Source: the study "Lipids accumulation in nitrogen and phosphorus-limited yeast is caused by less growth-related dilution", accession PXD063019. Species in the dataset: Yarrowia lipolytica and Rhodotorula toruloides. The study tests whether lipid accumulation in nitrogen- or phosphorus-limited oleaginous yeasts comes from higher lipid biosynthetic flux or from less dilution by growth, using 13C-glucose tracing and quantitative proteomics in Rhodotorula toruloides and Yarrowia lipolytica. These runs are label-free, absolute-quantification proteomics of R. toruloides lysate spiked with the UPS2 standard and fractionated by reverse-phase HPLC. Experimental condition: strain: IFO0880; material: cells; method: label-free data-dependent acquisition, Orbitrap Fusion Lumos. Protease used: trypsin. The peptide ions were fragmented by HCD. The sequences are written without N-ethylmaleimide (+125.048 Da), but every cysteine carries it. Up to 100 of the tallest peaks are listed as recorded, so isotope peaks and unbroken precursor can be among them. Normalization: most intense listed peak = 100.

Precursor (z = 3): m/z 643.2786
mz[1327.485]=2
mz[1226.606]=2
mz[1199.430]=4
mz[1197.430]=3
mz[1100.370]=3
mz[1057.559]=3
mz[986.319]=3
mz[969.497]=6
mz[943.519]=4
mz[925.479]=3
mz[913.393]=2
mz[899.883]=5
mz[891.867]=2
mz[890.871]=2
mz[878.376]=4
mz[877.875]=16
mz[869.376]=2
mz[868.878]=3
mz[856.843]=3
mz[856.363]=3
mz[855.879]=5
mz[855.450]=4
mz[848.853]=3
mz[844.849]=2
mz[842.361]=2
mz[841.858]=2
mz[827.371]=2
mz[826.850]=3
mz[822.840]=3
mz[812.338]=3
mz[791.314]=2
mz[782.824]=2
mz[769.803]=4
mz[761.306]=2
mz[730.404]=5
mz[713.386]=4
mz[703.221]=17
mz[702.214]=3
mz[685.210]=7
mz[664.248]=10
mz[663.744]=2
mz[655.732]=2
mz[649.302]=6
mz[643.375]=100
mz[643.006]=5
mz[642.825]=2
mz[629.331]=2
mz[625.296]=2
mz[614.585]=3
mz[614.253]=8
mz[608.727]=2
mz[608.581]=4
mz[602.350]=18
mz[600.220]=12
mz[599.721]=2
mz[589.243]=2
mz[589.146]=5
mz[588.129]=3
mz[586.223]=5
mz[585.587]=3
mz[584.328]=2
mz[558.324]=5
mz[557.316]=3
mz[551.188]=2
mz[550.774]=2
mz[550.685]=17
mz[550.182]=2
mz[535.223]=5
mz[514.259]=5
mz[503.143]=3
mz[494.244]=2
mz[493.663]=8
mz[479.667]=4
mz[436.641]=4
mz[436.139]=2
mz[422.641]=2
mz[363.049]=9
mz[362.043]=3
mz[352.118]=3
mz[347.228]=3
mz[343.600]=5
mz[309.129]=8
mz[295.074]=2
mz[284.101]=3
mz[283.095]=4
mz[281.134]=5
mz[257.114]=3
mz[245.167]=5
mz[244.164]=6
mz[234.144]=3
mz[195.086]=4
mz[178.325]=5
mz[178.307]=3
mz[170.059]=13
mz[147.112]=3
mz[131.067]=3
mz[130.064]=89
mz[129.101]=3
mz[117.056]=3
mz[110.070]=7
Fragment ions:
- y1+ +K, 147.112
- y2+ +S, 234.144
- y3+ +L, 347.228
- y6+ +PGT, 602.350
- y7+ +Q, 730.404
- y9+ +NV, 943.519
- y10+ +N, 1057.559
- b2+ +HG, 195.086
- b3+ +N, 309.129
- b5+ +PE[Cation:Fe], 588.129
- b7++ +PW, 436.139
- b9++ +NN, 550.182
- b10++ +V, 599.721
- b11++ +Q, 663.744
- b14++ +PGT, 791.314
- y1-H2O+, 129.101
- y6-H2O+, 584.328
- y7-NH3+, 713.386
- y11-NH3+, 1226.606
- a3+, 281.134
- immonium H, 110.070
Top candidate: HGNPEPWNNVQPGTLSK, carrying an iron(III) ion in place of three protons (+52.911 Da) at an undetermined site (strong)